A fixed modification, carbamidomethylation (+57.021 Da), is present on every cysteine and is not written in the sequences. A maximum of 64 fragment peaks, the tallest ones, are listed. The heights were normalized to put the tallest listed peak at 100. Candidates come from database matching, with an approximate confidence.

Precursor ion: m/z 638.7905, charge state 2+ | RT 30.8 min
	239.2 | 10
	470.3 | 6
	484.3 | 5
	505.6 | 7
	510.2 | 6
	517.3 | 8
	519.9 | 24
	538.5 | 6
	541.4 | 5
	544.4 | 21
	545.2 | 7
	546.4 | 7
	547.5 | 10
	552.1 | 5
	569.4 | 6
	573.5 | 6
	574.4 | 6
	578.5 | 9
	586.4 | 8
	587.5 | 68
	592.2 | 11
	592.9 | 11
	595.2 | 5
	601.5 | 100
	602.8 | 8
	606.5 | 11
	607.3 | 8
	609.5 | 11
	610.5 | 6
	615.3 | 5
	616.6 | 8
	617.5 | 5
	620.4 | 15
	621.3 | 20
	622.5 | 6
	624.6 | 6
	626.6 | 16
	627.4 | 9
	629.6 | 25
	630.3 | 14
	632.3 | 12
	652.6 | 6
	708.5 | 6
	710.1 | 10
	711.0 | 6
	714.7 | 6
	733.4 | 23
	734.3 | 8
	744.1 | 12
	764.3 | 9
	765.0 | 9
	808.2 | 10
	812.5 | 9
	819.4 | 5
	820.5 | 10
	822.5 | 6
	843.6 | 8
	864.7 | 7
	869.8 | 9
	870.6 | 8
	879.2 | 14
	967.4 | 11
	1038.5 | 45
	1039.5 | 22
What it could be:
* IHVYGYSM(ox)AYG (prob. 99%)
Modified residues: oxidation on M8; Calculated monoisotopic mass: 1275.5594 Da; Precursor error: +5.5 ppm; Observed mass: 1275.566 Da; Peptide ends: one end was not made by the enzyme
Ions assigned: [(239.2, "y2"), (519.9, "b9++"), (544.4, "y5"), (545.2, "y5 isotope"), (601.5, "b10++"), (733.4, "b6"), (734.3, "b6 isotope"), (764.3, "y7"), (820.5, "b7"), (967.4, "b8"), (1038.5, "b9"), (1039.5, "b9 isotope")]

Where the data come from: Sample details: run type: standard; material: synthetic tryptic peptide pool. Spectra were acquired by CID fragmentation; the instrument was Orbitrap Fusion ETD. Expect fragment mass errors of up to 0.5 m/z. The peptides are synthetic standards.